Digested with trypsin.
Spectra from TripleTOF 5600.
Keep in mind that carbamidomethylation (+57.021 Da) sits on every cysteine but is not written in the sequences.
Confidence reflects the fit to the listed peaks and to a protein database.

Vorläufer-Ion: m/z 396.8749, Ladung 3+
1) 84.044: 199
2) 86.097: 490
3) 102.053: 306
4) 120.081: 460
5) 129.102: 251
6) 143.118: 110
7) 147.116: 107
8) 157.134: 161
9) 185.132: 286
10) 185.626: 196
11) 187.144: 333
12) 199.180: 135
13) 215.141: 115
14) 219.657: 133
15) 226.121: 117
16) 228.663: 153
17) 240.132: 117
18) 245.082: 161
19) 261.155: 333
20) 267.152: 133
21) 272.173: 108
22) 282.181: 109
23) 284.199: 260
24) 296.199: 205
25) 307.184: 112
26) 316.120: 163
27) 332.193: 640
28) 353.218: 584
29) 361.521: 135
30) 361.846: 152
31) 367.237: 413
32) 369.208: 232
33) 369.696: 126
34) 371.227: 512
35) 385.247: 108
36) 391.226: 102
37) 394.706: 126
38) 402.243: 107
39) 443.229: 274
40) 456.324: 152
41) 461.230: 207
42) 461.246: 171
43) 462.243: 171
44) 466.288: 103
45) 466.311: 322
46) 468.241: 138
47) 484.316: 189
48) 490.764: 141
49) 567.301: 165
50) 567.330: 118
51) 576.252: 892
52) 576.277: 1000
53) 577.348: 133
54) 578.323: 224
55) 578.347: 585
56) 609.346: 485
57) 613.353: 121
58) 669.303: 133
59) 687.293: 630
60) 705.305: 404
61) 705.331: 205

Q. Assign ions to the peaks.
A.
Imm-E-18: 84.044
Imm-L/I: 86.097
y1-18: 129.102
a2: 157.134
b2: 185.132
y2: 261.155
b3: 284.199
y3: 332.193
b4-18: 353.218
b4: 371.227
y4-18: 443.229
y4: 461.230
b5-18: 466.311
b5: 484.316
y5: 576.252
b6: 613.353
y6-18: 687.293
y6: 705.305

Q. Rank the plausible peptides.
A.
1) IAVSIEDEANK (high, 99%)

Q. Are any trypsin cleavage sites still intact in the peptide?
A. Missed cleavages: none.